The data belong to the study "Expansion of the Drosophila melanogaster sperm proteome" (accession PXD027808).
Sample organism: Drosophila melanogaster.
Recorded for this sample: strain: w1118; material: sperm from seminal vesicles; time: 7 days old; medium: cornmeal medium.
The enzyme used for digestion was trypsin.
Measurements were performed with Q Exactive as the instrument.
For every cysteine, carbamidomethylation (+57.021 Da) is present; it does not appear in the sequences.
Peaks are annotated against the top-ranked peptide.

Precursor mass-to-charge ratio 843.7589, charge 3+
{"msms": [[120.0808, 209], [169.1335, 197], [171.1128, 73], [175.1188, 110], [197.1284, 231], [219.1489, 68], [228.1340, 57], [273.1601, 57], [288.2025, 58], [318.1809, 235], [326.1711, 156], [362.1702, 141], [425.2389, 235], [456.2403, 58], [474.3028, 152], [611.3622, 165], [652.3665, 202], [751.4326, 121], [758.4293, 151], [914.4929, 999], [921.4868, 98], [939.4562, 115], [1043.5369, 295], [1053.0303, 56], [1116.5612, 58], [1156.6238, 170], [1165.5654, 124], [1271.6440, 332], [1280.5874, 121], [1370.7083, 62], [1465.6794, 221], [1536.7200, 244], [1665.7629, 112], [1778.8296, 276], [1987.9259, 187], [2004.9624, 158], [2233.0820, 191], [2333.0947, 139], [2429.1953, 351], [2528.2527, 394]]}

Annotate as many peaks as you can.
175.1188 y1 +R; 288.2025 y2 +L; 474.3028 y4 +SV; 611.3622 y5 +H; 758.4293 y6 +F; 921.4868 y7 +Y; 1165.5654 y9 +DE; 1280.5874 y10 +D; 1465.6794 y12 +GQ; 1536.7200 y13 +A; 1665.7629 y14 +E; 1778.8296 y15 +I; 939.4562 y16^2 +V; 197.1284 b2 +VP; 425.2389 b4 +VE; 652.3665 b6 +VQ; 751.4326 b7 +V; 169.1335 a2; 228.1340 internal-VQ; 326.1711 internal-PVE; 120.0808 imm. F

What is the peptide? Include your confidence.
VPVEVQVIEAGQDDEYFHSVLR
Certainty: 98%

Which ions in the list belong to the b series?
b2, b4, b6 and b7.